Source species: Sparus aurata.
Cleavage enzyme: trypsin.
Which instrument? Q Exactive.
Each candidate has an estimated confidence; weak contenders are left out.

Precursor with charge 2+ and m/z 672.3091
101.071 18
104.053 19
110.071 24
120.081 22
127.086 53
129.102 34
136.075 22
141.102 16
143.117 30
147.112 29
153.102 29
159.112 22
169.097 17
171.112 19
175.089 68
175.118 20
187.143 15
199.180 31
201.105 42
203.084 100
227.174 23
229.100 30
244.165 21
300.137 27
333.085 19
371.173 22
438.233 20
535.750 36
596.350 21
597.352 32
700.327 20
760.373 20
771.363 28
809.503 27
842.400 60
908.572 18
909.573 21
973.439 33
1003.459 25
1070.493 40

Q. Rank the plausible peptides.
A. {"AMAPMAAFDYQK": "99%"}

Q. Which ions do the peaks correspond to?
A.
- 203.084: b2
- 175.089: a2
- 842.400: y7
- 201.105: internal-PM-CO
- 1070.493: y9
- 535.750: y9++
- 129.102: y1-H2O
- 973.439: y8
- 229.100: internal-PM
- 147.112: y1
- 771.363: y6
- 300.137: internal-MAP
- 136.075: immonium Y
- 120.081: immonium F
- 371.173: b4
- 700.327: y5
- 438.233: y3
- 104.053: immonium M
- 101.071: immonium Q
- 169.097: internal-AP
- 141.102: internal-AP-CO

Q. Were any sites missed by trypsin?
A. No.

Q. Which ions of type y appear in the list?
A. y1, y3, y5, y6, y7, y8 and y9.